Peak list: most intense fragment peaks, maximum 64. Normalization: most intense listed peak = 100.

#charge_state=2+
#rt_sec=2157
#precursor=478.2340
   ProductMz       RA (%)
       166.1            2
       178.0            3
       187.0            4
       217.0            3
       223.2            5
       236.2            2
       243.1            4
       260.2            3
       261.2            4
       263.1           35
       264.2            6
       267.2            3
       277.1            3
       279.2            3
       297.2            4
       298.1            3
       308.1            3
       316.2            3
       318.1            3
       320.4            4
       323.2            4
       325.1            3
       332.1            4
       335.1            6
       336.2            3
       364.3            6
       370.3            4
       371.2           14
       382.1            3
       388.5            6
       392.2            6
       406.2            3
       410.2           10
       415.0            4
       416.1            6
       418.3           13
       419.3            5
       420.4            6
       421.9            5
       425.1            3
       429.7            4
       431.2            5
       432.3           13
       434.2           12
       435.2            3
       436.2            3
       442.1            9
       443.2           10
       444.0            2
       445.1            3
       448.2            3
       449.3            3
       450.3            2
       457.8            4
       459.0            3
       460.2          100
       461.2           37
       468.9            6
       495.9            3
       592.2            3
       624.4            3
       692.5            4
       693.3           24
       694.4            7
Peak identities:
263.1  y2
693.3  b6
694.4  b6 iso1
364.3  y3
243.1  b2-H2O
261.2  b2
592.2  b5
624.4  y5
166.1  y1
Sequence: LM(ox)APYTPF
Est. probability: 0.65
Neutral mass: 954.453 Da

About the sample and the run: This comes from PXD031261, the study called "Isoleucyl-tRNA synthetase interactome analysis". The sample analysed here came from Homo sapiens. Anti-Flag M2 affinity purification from transiently transfected HEK293T lysates, Flag peptide elution, SDS-PAGE, in-gel trypsin digestion; EASY-nLC 1200 with PepMap C18 column coupled to Orbitrap Fusion Lumos; SEQUEST search. Sample details: strain: HEK293T; material: cells; extract: anti-Flag affinity purification eluate, in-gel tryptic digest. Enzyme used for proteolysis: trypsin. Instrument used: Orbitrap Fusion Lumos. Fragmentation used: CID. MS2 resolution: low (0.5 m/z tolerance).